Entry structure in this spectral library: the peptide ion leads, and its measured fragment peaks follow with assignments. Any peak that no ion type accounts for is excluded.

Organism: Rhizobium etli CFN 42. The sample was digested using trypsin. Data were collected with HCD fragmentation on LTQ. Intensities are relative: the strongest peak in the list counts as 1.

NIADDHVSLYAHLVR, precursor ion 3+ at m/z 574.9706
  110.07;0.120 [immonium H]
  136.08;0.099 [immonium Y]
  175.12;0.225 [y(1)]
  183.11;0.136 [int(SL-H2O)]
  200.14;1.000 [a(2)]
  201.12;0.088 [int(SL)]
  228.14;0.159 [b(2)]
  262.67;0.078 [y(4)++]
  274.19;0.058 [y(2)]
  300.16;0.062 [int(IAD)]
  387.27;0.087 [y(3)]
  439.16;0.184 [int(ADDH)]
  499.26;0.084 [y(13)+++]
  524.33;0.180 [y(4)]
  595.37;0.140 [y(5)]
  597.84;0.107 [y(10)++]
  655.36;0.113 [y(11)++]
  712.87;0.107 [y(12)++]
  739.39;0.072 [y(13)-H2O++]
  748.39;0.714 [y(13)++]
  758.44;0.174 [y(6)]
  871.52;0.095 [y(7)]
  958.55;0.672 [y(8)]
  1057.62;0.217 [y(9)]
Certainty: 99%

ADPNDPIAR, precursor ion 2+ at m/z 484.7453
  158.09;0.019 [y(1)-NH3]
  159.08;0.194 [a(2)]
  175.12;0.205 [y(1)]
  184.11;0.043 [int(PN-CO)]
  187.07;0.164 [b(2)]
  212.10;0.159 [int(PN)]
  228.65;0.023 [y(4)++]
  246.16;0.056 [y(2)]
  327.13;0.249 [int(DPN)]
  359.24;0.035 [y(3)]
  383.20;0.184 [y(7)-NH3++]
  391.71;1.000 [y(7)++]
  449.23;0.022 [y(8)++]
  456.30;0.733 [y(4)]
  571.32;0.260 [y(5)]
  668.34;0.060 [y(6)-NH3]
  685.37;0.401 [y(6)]
  782.42;0.366 [y(7)]
  880.42;0.024 [y(8)-NH3]
Certainty: 99%

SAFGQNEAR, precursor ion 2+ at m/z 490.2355
  112.09;0.012 [immonium R-NH3]
  120.08;0.734 [immonium F]
  131.08;0.329 [a(2)]
  158.09;0.023 [y(1)-NH3]
  159.08;0.186 [b(2)]
  175.12;0.292 [y(1)]
  177.10;0.039 [int(FG-CO)]
  191.12;0.042 [int(AF-CO)]
  205.10;0.062 [int(FG)]
  219.11;0.021 [int(AF)]
  246.16;0.153 [y(2)]
  288.14;0.017 [b(3)-H2O]
  300.15;0.057 [y(5)-H2O++]
  306.15;0.034 [b(3)]
  309.15;0.039 [y(5)++]
  333.16;0.036 [int(FGQ)]
  375.20;0.130 [y(3)]
  402.69;0.047 [y(7)-NH3++]
  411.20;0.142 [y(7)++]
  472.22;0.023 [y(4)-NH3]
  481.23;0.025 [precursor-H2O++]
  599.30;0.025 [y(5)-H2O]
  600.28;0.045 [y(5)-NH3]
  617.30;0.182 [y(5)]
  657.30;0.101 [y(6)-NH3]
  674.32;1.000 [y(6)]
  804.37;0.029 [y(7)-NH3]
  821.39;0.555 [y(7)]
  892.43;0.020 [y(8)]
Certainty: 99%